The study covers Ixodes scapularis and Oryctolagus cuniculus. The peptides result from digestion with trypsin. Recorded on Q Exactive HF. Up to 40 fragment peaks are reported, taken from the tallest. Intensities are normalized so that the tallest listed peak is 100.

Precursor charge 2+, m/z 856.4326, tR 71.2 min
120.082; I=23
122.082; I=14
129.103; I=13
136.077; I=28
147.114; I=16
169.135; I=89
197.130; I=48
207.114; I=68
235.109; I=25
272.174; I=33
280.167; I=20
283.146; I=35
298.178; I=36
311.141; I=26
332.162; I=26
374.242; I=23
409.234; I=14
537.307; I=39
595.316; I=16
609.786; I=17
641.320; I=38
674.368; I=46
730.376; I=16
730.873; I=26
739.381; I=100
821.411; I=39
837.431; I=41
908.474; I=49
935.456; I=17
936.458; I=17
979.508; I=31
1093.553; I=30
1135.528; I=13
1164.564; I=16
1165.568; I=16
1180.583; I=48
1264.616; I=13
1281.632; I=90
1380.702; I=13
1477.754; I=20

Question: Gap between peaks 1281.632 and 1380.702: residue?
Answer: A residue mass of 99.068, that of valine (V), matches the observed gap of 99.070.

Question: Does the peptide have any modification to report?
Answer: None.

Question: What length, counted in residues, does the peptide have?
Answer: A total of 15 residues.

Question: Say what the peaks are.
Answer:
147.114	y1+
374.242	y3+
537.307	y4+
674.368	y5+
837.431	y6+
908.474	y7+
979.508	y8+
1093.553	y9+
1180.583	y10+
1281.632	y11+
641.320	y11++
1380.702	y12+
1477.754	y13+
739.381	y13++
235.109	b2+
332.162	b3+
129.103	y1-H2O+
1264.616	y11-NH3+
730.376	y13-H2O++
730.873	y13-NH3++
207.114	a2+
169.135	internal PV-CO
197.130	internal PV
280.167	internal PVT-H2O
298.178	internal PVT
120.082	Imm-F
136.077	Imm-Y

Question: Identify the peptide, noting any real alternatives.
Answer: SFPVTSNAAYHYNIK (prob. 0.99)

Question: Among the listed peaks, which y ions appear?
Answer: y1, y3, y4, y5, y6, y7, y8, y9, y10, y11, y12 and y13.

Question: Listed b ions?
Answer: b2 and b3.

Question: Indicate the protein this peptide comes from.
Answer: Putative vitellogenin-1 (A0A4D5RGV6, Ixodes scapularis), residues 240 to 254.

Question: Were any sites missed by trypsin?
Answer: There are none.